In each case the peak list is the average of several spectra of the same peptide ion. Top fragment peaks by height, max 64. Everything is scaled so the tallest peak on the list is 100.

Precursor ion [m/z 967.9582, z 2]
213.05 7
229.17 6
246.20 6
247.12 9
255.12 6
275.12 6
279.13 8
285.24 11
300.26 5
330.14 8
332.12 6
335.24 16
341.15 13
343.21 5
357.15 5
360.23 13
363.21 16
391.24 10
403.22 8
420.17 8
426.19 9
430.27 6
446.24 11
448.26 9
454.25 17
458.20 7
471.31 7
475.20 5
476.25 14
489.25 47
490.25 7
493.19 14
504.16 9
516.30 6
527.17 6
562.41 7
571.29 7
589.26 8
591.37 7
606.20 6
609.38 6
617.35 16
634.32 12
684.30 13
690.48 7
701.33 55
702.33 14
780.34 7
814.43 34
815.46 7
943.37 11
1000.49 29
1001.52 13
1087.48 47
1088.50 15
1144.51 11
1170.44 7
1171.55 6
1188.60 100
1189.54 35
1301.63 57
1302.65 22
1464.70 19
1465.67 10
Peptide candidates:
* N[+0.9840]AIGNYITSGELPDENAR (firm, 98%)
PTMs: deamidation on N1
Formula: C81H127N23O32
Protein match: AMP nucleosidase (amn, P0AE12)
Position in protein: 30-47
Order not fixed by the main ion series: N1-I3, P13-D14, A17-R18
Marked peaks:
mz,ion
1188.60,y11
1301.63,y12
701.33,y6
1087.48,y10
489.25,y4
1189.54,y11 M+1
814.43,y7
1000.49,y9
1302.65,y12 M+1
1464.70,y13
454.25,b5-NH3
617.35,b6-NH3
1088.50,y10 M+1
702.33,y6 M+1
684.30,y6-NH3
360.23,y3
1001.52,y9 M+1
634.32,b6
943.37,y8
1465.67,y13 M+1
490.25,y4 M+1
815.46,y7 M+1
229.17,y2-NH3
606.20,a6
246.20,y2
343.21,y3-NH3
357.15,b4
300.26,b3

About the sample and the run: Organism of origin: Escherichia coli. Precursor fragmentation: HCD. The fragment scans are low resolution (about ±0.5 m/z).